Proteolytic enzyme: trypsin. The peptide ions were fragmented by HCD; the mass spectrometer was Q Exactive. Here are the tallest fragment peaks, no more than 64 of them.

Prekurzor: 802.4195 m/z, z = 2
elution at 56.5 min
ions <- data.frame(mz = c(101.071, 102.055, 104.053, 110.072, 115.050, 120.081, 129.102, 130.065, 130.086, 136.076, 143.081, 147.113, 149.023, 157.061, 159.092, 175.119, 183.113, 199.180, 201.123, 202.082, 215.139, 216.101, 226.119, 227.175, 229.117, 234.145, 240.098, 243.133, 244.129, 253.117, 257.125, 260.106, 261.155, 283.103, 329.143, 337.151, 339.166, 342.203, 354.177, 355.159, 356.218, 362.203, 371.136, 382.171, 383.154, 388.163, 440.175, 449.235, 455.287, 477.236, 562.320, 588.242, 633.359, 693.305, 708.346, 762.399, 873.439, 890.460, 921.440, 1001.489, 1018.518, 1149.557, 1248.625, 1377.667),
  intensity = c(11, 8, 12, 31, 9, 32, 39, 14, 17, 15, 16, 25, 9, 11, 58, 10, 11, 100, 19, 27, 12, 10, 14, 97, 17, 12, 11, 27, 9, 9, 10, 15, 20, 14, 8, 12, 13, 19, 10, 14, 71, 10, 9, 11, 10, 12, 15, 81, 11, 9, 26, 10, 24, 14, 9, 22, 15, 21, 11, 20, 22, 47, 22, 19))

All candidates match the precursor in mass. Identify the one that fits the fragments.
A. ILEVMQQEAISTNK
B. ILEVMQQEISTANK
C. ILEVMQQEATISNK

A fits best. Matching the b and y ions to the spectrum gives 15 for A, 12 for B and 13 for C.

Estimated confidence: very high, 99%
Fragment assignments: 101.071 is Imm-Q | 102.055 is Imm-E | 104.053 is Imm-M | 129.102 is y1-H2O | 130.086 is y1-NH3 | 147.113 is y1 | 183.113 is internal IS-H2O | 199.180 is a2 | 201.123 is internal IS | 215.139 is internal LE-CO | 227.175 is b2 | 229.117 is internal EV | 243.133 is internal LE | 244.129 is y2-NH3 | 257.125 is internal QQ | 260.106 is internal MQ | 261.155 is y2 | 329.143 is internal QEA | 342.203 is internal LEV | 356.218 is b3 | 362.203 is y3 | 388.163 is internal MQQ | 449.235 is y4 | 455.287 is b4 | 562.320 is y5 | 633.359 is y6 | 762.399 is y7 | 873.439 is y8-NH3 | 890.460 is y8 | 1001.489 is y9-NH3 | 1018.518 is y9 | 1149.557 is y10 | 1248.625 is y11 | 1377.667 is y12